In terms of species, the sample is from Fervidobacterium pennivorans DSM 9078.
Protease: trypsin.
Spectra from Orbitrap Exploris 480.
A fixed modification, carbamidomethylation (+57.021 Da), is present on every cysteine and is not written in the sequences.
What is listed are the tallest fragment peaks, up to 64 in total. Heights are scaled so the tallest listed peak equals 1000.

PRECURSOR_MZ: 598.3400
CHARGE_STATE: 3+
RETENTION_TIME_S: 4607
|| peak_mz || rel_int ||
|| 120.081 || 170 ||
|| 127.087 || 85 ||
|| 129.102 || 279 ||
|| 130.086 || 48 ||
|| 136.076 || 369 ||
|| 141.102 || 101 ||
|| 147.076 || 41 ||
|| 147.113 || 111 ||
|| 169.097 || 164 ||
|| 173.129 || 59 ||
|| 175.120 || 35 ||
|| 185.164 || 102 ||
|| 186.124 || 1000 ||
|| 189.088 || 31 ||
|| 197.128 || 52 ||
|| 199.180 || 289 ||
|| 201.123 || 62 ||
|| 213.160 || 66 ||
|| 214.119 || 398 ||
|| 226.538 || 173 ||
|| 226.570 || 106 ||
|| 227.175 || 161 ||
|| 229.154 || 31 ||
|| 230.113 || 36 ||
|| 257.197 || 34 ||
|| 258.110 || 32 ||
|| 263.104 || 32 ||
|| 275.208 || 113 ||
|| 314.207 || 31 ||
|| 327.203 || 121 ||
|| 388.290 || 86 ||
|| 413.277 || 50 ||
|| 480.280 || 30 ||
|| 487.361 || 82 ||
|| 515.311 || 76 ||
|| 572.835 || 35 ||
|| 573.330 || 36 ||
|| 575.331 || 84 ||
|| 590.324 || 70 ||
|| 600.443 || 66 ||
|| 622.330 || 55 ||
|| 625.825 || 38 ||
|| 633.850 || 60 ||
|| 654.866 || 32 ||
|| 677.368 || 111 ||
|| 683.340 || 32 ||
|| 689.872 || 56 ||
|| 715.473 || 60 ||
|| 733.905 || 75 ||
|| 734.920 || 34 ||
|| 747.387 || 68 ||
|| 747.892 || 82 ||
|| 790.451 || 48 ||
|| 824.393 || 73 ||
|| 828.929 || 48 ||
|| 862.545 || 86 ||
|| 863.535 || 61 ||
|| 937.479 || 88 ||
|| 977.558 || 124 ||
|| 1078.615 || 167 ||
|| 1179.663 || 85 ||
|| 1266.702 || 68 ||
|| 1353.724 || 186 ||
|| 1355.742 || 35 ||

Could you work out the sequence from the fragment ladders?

The neutral mass calculated from the precursor m/z 598.3400 and charge 3+ is 1791.998 Da.

y-ion series, C-terminus onward, starting at 19.018 (water plus a proton):
y1 147.113: +128.095 = K
y2 275.208: +128.095 = K
y3 388.290: +113.082 = L/I
y4 487.361: +99.071 = V
y5 600.443: +113.082 = L/I
y6 715.473: +115.030 = D
y7 862.545: +147.072 = F
y8 977.558: +115.013 = D
y9 1078.615: +101.057 = T
y10 1179.663: +101.048 = T
y11 1266.702: +87.039 = S
y12 1353.724: +87.022 = S
MH+ exceeds the last y ion by 439.28, corresponding to a gap of unknown composition

b series, N-terminal residue first, counted from a proton (1.007):
b2 214.119: +213.112 = maybe G + R, or N + V; order not shown
b3 327.203: +113.084 = L/I

Between the cleavages of b 327.203 and y 1353.724, by the precursor mass: 113.09 = L/I

So far the sequence reads [gap 213.112]LLSSTTDFDLVLKK, with masses in place of the unread parts. L stands for leucine or isoleucine, which have the same mass.

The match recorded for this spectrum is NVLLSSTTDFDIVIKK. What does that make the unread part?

The gap of 213.112 is NV, calculated 213.111.
Its calculated mass is 1791.998 Da, and the precursor gives 1791.998.

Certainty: 0.99
Assigned peaks:
147.113,y1+
275.208,y2+
388.290,y3+
487.361,y4+
600.443,y5+
715.473,y6+
862.545,y7+
977.558,y8+
1078.615,y9+
1179.663,y10+
1266.702,y11+
633.850,y11++
1353.724,y12+
677.368,y12++
733.905,y13++
790.451,y14++
214.119,b2+
327.203,b3+
129.102,y1-H2O+
130.086,y1-NH3+
257.197,y2-H2O+
480.280,y8-H2O++
186.124,a2+
173.129,internal LS-CO
185.164,internal VL-CO
189.088,internal ST
199.180,internal LL-CO
201.123,internal LS
213.160,internal VL
227.175,internal LL
263.104,internal DF
314.207,internal LLS
413.277,internal VLLS
120.081,F immonium